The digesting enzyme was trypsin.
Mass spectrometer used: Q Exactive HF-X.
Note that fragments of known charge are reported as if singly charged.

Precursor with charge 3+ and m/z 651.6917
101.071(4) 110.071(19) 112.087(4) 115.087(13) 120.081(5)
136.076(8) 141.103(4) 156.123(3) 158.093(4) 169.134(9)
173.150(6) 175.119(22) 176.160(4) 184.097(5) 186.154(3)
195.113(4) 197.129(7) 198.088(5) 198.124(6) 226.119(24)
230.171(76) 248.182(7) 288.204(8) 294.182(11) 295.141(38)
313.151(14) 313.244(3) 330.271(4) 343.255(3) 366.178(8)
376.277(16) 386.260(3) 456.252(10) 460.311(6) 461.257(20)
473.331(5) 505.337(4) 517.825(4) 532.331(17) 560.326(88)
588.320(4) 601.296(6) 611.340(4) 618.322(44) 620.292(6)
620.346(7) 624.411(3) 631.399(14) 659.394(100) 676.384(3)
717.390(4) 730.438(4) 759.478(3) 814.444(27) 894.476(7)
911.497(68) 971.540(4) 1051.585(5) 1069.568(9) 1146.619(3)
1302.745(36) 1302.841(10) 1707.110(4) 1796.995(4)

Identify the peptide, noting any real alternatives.
[+229.1629]-SSGVVPQSAPPVPTASSR [confident]

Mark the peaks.
101.071: immonium Q
112.087: immonium R-NH3
158.093: y1-NH3
169.134: int VP-CO
175.119: y1
195.113: int PP
197.129: int VP
198.124: int PQ-CO
226.119: int PQ
230.171: tag ion
294.182: int PPV
295.141: int PQS-H2O
313.151: int PQS
456.252: y9++
461.257: b3
532.331: a4
560.326: b4
601.296: y6-NH3
618.322: y6
631.399: a5
659.394: b5
717.390: y7
814.444: y8
894.476: y9-NH3
911.497: y9
971.540: b8
1069.568: y11